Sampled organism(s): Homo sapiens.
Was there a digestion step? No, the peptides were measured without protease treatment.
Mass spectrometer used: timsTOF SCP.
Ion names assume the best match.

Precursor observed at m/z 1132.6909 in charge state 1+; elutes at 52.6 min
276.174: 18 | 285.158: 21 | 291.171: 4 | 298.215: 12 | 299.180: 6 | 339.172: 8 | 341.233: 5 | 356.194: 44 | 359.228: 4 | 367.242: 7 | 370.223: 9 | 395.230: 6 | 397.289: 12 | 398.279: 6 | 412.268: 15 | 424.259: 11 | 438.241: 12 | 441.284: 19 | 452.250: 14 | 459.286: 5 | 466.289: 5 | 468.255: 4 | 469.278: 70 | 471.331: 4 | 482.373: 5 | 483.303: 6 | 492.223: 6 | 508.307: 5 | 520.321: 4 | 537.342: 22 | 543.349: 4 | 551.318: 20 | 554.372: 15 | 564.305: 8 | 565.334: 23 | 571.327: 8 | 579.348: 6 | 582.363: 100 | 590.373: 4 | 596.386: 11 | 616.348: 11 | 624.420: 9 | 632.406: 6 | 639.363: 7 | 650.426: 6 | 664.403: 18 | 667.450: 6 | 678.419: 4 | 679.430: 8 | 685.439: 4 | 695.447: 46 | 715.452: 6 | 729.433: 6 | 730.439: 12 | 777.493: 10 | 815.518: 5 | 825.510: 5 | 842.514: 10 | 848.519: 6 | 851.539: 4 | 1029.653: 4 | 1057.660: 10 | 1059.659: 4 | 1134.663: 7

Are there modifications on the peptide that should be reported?
Nope.

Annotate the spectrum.
291.171,y3
438.241,y4
551.318,y5
664.403,y6
777.493,y7
848.519,y8
285.158,b3
356.194,b4
469.278,b5
582.363,b6
695.447,b7
842.514,b8
1057.660,b10
452.250,b5-NH3
565.334,b6-NH3
678.419,b7-NH3
825.510,b8-NH3
441.284,a5
554.372,a6
667.450,a7
1029.653,a10
276.174,int FK
298.215,int AIL

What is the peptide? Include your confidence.
GQVAILLFKSG (99%)

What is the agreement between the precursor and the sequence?
Taking 1132.6725 as the calculated m/z, the error equals +16.3 ppm.

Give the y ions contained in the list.
y3, y4, y5, y6, y7 and y8.